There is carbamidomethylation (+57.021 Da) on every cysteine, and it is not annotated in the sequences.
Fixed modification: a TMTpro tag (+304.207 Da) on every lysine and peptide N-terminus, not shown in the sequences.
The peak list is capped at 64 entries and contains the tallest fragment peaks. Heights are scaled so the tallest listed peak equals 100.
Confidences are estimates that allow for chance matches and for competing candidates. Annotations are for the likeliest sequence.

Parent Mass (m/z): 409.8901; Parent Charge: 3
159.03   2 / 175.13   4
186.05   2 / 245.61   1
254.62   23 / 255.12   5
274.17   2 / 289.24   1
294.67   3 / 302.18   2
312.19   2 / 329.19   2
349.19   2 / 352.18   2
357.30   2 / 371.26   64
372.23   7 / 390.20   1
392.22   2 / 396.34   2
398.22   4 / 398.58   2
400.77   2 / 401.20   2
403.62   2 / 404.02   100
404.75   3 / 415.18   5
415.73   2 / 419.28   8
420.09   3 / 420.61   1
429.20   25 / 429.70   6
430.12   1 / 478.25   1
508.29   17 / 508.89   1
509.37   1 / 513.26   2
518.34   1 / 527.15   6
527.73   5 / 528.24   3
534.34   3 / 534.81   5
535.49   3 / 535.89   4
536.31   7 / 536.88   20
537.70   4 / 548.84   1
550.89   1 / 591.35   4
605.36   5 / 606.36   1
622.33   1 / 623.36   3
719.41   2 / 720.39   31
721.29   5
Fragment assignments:
404.02	precursor-H2O^3+
371.26	y3
720.39	b3
429.20	b4^2+
254.62	y4^2+
508.29	y4
419.28	b1
372.23	y3 isotope
605.36	b2
721.29	b3 isotope
175.13	y1
623.36	y5
420.09	b1 isotope
312.19	y5^2+
606.36	b2 isotope
ID: NWDHPVR (almost certain, 99%)
Modifications: only the fixed ones; Molecular formula: C49[13C]7H83N15[15N]2O14; Precursor error: +0.3 ppm; Bond coverage: 5 of 6; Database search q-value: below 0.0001; From protein: Hercynine oxygenase (egtB, A0A291QM18); Location: 418-424; Order taken from the database: P5-V6

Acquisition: Organism(s): Streptomyces formicae. Sample conditions: material: whole-cell biomass; medium: SFM agar; time: 5 days growth. The proteins had been digested by trypsin. Setup: Orbitrap Eclipse, CID. Low-resolution MS/MS; allow 0.5 m/z on fragment masses.